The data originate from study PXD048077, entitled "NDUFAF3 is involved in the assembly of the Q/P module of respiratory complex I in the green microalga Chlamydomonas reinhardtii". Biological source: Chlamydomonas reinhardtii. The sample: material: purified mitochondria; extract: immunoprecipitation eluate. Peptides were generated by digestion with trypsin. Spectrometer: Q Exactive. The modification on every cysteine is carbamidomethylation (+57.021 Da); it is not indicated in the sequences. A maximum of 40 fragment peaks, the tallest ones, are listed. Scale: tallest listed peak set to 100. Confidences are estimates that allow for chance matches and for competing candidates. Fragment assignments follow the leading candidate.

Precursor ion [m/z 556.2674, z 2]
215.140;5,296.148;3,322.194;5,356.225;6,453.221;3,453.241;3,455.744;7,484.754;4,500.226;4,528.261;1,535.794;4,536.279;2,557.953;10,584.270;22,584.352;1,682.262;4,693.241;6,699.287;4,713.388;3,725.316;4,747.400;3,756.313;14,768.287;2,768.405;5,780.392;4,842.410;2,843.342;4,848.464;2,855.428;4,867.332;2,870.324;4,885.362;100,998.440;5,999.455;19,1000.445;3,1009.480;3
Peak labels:
mz,ion
356.23,b3
453.22,y3
528.26,b5
584.27,y4
682.26,y5-NH3
699.29,y5
756.31,y6
867.33,y7-H2O
885.36,y7
998.44,y8
Suggested sequence: LIEGDMMFR (confidence 0.99)
Mods: none; Elemental formula: C48H78N12O14S2; Monoisotopic mass: 1110.5202 Da; Cleavages seen: 6 of 8; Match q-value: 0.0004; Precursor neutral mass: 1110.520 Da; Residues whose order the peaks leave open: M7-R9